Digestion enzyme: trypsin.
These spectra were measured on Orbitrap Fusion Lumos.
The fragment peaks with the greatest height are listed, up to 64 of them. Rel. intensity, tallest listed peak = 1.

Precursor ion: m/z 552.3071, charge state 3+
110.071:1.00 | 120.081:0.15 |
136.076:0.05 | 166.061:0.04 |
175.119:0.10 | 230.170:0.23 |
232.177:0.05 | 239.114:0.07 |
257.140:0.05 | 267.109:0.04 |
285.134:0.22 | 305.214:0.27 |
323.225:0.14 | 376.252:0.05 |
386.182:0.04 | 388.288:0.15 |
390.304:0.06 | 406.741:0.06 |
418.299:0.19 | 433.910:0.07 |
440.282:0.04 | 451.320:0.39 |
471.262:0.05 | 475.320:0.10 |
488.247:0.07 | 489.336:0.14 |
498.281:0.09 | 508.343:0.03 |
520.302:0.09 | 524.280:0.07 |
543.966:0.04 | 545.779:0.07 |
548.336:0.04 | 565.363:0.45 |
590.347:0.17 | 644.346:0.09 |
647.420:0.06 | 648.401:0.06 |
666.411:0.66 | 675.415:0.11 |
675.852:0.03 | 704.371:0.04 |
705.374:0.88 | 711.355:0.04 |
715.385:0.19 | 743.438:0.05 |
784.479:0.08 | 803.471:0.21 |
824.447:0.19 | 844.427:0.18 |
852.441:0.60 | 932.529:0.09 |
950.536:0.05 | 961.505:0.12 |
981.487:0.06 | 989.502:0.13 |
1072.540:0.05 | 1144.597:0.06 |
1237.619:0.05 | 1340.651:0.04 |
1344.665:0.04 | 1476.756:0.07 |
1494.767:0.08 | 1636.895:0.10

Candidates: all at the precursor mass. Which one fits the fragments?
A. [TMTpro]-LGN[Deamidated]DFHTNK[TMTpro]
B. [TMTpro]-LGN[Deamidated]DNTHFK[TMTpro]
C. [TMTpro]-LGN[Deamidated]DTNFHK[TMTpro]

Option A: [TMTpro]-LGN[Deamidated]DFHTNK[TMTpro]. Count the b and y ions that match: 13 for A, 7 for B and 7 for C.

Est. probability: 99%
Labelled peaks: 451.320 y1, 565.363 y2, 666.411 y3, 803.471 y4, 950.536 y5, 1237.619 y8, 418.299 b1, 475.320 b2, 590.347 b3, 705.374 b4, 852.441 b5, 989.502 b6, 545.779 b7^2, 548.336 y2-NH3, 648.401 y3-H2O, 932.529 y5-H2O, 524.280 y6-H2O^2, 1072.540 b7-H2O, 390.304 a1, 824.447 a5, 961.505 a6, 239.114 int(HT), 257.140 int(FH-CO), 285.134 int(FH), 386.182 int(FHT), 110.071 imm. H, 120.081 imm. F, 305.214 tag ion